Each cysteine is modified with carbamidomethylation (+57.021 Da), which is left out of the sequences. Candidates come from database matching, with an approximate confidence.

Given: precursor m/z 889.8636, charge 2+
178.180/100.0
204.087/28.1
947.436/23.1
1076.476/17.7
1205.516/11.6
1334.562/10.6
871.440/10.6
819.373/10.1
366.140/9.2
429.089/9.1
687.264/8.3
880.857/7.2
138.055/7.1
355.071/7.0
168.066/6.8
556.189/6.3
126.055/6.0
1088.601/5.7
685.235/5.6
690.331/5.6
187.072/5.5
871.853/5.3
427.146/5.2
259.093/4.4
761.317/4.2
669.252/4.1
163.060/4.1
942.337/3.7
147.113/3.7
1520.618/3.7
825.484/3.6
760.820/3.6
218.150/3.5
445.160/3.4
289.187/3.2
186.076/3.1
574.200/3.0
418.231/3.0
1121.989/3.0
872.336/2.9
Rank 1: EEGEEEEGAEE(me)EEAAK [45%]; or EEGEEEEGAEEE(me)EAAK [45%]
Annotation (top candidate): y1 at 147.113, y2 at 218.150, y3 at 289.187, y4 at 418.231, y6 at 690.331, y7 at 819.373, y9 at 947.436, y10 at 1076.476, y11 at 1205.516, y12 at 1334.562, y14 at 1520.618, y14++ at 760.820, b2 at 259.093, b4 at 445.160, b5 at 574.200, b4-H2O at 427.146, b5-H2O at 556.189, b6-H2O at 685.235, b9-H2O at 942.337, prec-H2O++ at 880.857, y14++ isotope at 761.317

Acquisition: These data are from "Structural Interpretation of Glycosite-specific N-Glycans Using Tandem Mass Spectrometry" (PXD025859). The sample: organism: Mus musculus; material: brain; treatment: fucosidase. Protein digestion was performed with trypsin. Instrument: Orbitrap Fusion Lumos (fragmentation by HCD).